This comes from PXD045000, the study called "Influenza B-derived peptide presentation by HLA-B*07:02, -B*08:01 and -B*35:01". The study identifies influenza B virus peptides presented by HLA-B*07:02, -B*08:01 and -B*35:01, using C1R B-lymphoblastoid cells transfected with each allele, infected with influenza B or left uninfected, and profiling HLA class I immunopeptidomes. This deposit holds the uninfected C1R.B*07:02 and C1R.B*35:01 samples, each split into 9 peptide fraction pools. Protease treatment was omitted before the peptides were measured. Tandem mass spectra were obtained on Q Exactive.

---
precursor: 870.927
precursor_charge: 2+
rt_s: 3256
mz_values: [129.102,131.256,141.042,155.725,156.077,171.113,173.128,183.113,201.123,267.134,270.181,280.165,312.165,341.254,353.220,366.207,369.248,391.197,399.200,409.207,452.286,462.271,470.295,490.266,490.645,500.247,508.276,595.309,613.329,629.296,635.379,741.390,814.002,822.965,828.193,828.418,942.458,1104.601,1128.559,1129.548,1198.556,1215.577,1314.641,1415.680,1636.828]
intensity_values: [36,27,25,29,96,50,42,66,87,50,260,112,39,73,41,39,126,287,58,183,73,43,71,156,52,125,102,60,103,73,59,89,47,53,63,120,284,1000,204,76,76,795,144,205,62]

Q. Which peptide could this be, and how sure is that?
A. EPVTVSWNSGALTSGVH (strong)

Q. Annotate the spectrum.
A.
* 156.077 = y(1)
* 173.128 = internal-VT-CO
* 183.113 = internal-VT-H2O
* 201.123 = internal-VT
* 312.165 = y(3)
* 399.200 = y(4)
* 409.207 = b(4)-H2O
* 500.247 = y(5)
* 508.276 = b(5)-H2O
* 595.309 = b(6)-H2O
* 613.329 = b(6)
* 741.390 = y(8)
* 828.418 = y(9)
* 942.458 = y(10)
* 1128.559 = y(11)
* 1198.556 = y(12)-NH3
* 1215.577 = y(12)
* 1314.641 = y(13)
* 1415.680 = y(14)

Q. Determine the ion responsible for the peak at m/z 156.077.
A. The peak at m/z 156.077 belongs to y(1), i.e. the last residue (H), charge 1+.

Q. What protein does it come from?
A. Immunoglobulin gamma-1 heavy chain (P0DOX5), residues 154 to 170; number of other genes with the same peptide: 4.

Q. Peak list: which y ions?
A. y1, y3, y4, y5, y8, y9, y10, y11, y12, y13 and y14.

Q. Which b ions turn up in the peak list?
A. b6.